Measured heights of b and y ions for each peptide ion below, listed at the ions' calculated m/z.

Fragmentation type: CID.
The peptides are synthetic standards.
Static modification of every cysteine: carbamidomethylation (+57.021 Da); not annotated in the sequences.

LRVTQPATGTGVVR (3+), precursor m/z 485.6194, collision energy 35
(175.119 2) y1
(185.134 1) b3^2
(187.132 1) y3^2
(215.642 1) y4^2
(266.166 1) y5^2
(270.192 1) b2
(274.187 3) y2
(294.677 2) y6^2
(299.687 13) b5^2
(345.201 6) y7^2
(348.214 23) b6^2
(373.256 3) y3
(380.719 1) y8^2
(383.732 100) b7^2
(429.246 27) y9^2
(430.277 19) y4
(434.256 53) b8^2
(462.767 8) b9^2
(470.309 4) b4
(513.291 12) b10^2
(531.325 9) y5
(588.346 24) y6
(591.336 5) b12^2
(598.367 50) b5
(640.870 5) b13^2
(671.383 30) y13^2
(689.394 43) y7
(695.420 1) b6
(760.431 2) y8
(766.457 7) b7
(857.484 3) y9
(867.505 2) b8
(924.526 1) b9

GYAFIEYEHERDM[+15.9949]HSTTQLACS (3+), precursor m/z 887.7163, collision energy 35
(266.081 15) y2
(292.129 7) b3
(337.118 8) y3
(439.198 7) b4
(450.202 4) y4
(552.282 4) b5
(576.245 1) y10^2
(578.260 3) y5
(620.269 1) b10^2
(679.308 6) y6
(681.324 5) b6
(698.320 6) b11^2
(711.809 6) y12^2
(755.833 43) b12^2
(776.330 100) y13^2
(780.356 7) y7
(844.388 13) b7
(844.859 13) y14^2
(867.388 22) y8
(897.881 11) b14^2
(909.381 4) y15^2
(941.397 14) b15^2
(973.430 5) b8
(991.921 19) b16^2
(1004.447 2) y9
(1110.489 5) b9
(1111.976 52) y18^2
(1151.482 12) y10
(1221.028 34) y20^2
(1239.532 2) b10
(1266.509 2) y11
(1302.560 1) y21^2
(1395.633 1) b11
(1422.610 1) y12
(1510.660 2) b12

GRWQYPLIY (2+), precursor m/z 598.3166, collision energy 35
(182.081 2) y1
(214.130 1) b2
(295.165 4) y2
(346.169 1) b5^2
(394.696 1) b6^2
(400.209 1) b3
(408.249 1) y3
(451.238 3) b7^2
(505.302 13) y4
(507.780 100) b8^2
(528.268 2) b4
(569.806 1) y8^2
(668.365 2) y5
(691.331 14) b5
(788.384 1) b6
(796.424 1) y6
(901.468 9) b7
(982.503 1) y7
(1014.552 10) b8

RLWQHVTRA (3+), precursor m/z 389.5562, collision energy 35
(123.582 1) y2^2
(174.106 1) y3^2
(223.640 1) y4^2
(228.640 2) b3^2
(246.156 1) y2
(270.192 9) b2
(292.169 31) y5^2
(347.204 100) y3
(356.198 1) y6^2
(361.198 42) b5^2
(410.732 11) b6^2
(446.272 68) y4
(449.238 1) y7^2
(456.272 9) b3
(461.256 1) b7^2
(505.780 1) y8^2
(539.307 1) b8^2
(583.331 22) y5
(584.330 46) b4
(711.390 1) y6
(721.389 7) b5
(820.458 1) b6
(897.469 1) y7

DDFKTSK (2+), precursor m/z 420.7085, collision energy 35
(147.113 6) y1
(231.061 18) b2
(232.147 1) y4^2
(234.145 5) y2
(304.140 1) b5^2
(305.682 100) y5^2
(347.656 1) b6^2
(363.195 55) y6^2
(378.130 3) b3
(463.287 18) y4
(506.225 2) b4
(607.272 4) b5
(610.356 50) y5
(694.304 6) b6
(725.383 2) y6